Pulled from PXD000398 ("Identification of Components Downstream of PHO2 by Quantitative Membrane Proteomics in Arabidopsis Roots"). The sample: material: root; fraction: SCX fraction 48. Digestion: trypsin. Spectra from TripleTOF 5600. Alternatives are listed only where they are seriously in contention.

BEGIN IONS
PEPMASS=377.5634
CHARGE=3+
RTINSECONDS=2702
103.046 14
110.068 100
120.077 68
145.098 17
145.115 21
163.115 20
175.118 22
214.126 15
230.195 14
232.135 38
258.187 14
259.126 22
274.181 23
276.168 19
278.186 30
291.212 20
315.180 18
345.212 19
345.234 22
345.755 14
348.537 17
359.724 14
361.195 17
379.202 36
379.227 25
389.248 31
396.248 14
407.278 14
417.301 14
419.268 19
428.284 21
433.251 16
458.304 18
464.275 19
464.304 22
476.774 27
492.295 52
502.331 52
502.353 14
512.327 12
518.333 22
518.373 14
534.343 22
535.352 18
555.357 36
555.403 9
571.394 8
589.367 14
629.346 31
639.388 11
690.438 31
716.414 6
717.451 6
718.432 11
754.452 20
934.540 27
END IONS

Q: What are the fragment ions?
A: 175.118 is y1+ +R, 276.168 is y2+ +T, 389.248 is y3+ +I, 502.331 is y4+ +L, 639.388 is y5+ +H, 492.295 is b3+ +(itraq4)-SFL, 629.346 is b4+ +H, 315.180 is b4++, 361.195 is b2-H2O+, 464.304 is a3+

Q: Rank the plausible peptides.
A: (itraq4)-SFLHLITR (confidence 99%)

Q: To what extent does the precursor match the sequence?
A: Error -4.1 ppm vs. calculated m/z 377.5649.

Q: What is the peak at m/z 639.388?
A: The ion observed at m/z 639.388 is y5+. It represents the last 5 residues (HLITR), charge 1+.

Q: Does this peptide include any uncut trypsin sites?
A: No, none.